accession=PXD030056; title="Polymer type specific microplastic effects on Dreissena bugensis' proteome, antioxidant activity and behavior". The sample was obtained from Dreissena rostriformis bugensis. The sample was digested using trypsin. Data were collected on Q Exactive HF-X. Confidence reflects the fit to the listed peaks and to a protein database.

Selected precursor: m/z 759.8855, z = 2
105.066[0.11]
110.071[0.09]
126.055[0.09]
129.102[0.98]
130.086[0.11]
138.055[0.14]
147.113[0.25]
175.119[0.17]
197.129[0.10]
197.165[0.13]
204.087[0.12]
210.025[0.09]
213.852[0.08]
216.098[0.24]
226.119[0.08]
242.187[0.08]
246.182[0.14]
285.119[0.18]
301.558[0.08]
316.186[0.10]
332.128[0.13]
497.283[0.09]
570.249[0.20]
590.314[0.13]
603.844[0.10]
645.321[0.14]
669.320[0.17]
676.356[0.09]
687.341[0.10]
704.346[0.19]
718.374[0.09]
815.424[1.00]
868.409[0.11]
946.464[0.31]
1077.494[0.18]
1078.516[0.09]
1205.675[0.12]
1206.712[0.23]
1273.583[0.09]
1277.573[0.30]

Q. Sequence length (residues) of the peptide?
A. Residues: 15.

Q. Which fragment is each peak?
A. 147.11 = y1, 246.18 = y2, 590.31 = y6, 718.37 = y8, 815.42 = y9, 946.46 = y10, 1077.49 = y11, 1277.57 = y13, 242.19 = b2, 704.35 = b6, 1273.58 = b13, 129.10 = y1-H2O, 130.09 = y1-NH3, 216.10 = int(GAS), 226.12 = int(PGA), 332.13 = int(AEM)

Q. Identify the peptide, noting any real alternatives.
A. KIAEMMPGASGAEVK - very strong, 99%

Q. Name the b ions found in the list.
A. b2, b6 and b13.

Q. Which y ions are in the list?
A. y1, y2, y6, y8, y9, y10, y11 and y13.

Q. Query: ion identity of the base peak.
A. The ion y9 gives the peak at m/z 815.424; it corresponds to the last 9 residues (PGASGAEVK), charge 1+.